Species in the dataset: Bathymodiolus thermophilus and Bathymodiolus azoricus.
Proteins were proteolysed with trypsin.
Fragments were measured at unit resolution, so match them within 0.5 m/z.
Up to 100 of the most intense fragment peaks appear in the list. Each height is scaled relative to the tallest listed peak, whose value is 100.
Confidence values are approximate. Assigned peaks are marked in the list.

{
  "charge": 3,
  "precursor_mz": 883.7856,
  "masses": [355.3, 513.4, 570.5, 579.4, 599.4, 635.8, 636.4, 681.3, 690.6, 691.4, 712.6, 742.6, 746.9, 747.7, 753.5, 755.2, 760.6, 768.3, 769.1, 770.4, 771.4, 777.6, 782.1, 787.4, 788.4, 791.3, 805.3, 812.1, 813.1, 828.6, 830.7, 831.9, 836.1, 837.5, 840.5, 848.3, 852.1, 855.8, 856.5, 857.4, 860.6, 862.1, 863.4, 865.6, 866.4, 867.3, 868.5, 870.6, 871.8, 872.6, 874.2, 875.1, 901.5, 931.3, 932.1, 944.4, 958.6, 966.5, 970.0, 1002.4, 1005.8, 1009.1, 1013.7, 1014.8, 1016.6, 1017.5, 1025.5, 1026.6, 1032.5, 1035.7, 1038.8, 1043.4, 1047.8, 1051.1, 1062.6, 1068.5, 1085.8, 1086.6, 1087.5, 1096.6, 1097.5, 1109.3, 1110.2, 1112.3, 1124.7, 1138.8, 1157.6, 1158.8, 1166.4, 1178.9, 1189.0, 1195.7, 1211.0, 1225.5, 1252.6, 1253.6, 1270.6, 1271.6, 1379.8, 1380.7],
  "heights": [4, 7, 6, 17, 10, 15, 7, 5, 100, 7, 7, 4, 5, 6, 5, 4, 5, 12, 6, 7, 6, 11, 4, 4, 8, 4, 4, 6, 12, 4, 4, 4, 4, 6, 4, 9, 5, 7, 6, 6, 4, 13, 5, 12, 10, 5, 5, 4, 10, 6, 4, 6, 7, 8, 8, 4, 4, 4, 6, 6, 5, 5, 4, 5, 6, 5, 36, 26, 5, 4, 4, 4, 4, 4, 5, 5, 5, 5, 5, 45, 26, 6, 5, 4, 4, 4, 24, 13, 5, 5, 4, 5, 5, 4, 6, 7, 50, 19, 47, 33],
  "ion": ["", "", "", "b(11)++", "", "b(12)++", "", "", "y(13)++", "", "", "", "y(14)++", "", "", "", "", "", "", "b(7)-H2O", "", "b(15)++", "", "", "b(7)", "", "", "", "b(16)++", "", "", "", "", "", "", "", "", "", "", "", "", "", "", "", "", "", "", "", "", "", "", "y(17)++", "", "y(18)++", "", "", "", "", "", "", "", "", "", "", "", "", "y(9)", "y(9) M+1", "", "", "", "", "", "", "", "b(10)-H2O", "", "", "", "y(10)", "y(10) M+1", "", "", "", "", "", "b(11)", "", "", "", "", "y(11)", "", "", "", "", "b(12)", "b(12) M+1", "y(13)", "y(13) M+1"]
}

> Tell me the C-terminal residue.
That is lysine (K).

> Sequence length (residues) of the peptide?
Residue count: 25.

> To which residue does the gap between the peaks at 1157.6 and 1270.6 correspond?
The observed gap, 113.0, agrees with the residue mass of leucine or isoleucine (L/I), 113.1.

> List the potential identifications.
{"NNTDETIIGQAIPSVAPTDAALYFK": "near certain, 99%"}

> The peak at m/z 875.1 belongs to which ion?
m/z 875.1, ion y(17)++, the last 17 residues (GQAIPSVAPTDAALYFK), charge 2+.

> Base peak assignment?
m/z 690.6 is labelled y(13)++, which refers to the last 13 residues (PSVAPTDAALYFK), charge 2+.

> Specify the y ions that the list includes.
y9, y10, y11, y13, y14, y17 and y18.

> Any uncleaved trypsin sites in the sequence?
No site was missed.